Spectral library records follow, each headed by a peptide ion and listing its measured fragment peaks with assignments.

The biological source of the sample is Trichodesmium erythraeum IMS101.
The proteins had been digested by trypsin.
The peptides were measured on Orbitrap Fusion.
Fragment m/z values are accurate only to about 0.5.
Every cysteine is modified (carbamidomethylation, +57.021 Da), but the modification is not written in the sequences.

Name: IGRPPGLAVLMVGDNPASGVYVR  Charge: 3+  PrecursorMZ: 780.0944
175.11	37	y(1)
227.11	33	?
243.12	28	?
260.17	27	?
325.20	27	?
356.14	38	?
431.75	32	?
437.21	33	y(3)
488.27	40	b(10)^2
553.22	30	b(11)^2
680.38	40	y(6)
743.95	29	?
751.37	40	y(7)
759.43	32	?
762.40	69	b(8)
763.39	47	?
831.43	38	?
833.49	35	?
848.44	100	y(8)
849.39	60	y(8) iso1
861.50	95	b(9)
862.47	73	?
911.47	80	?
912.41	27	?
922.48	42	?
962.43	44	y(9)
974.53	37	b(10)
975.60	45	?
1035.52	37	?
1049.58	33	?
1072.58	45	?
1073.54	37	?
1077.57	37	y(10)
1078.55	32	y(10) iso1
1105.65	43	b(11)
1117.49	28	y(11)-17
1134.54	82	y(11)
1135.51	64	y(11) iso1
1136.60	27	?
1233.56	32	y(12)
Est. probability: 99%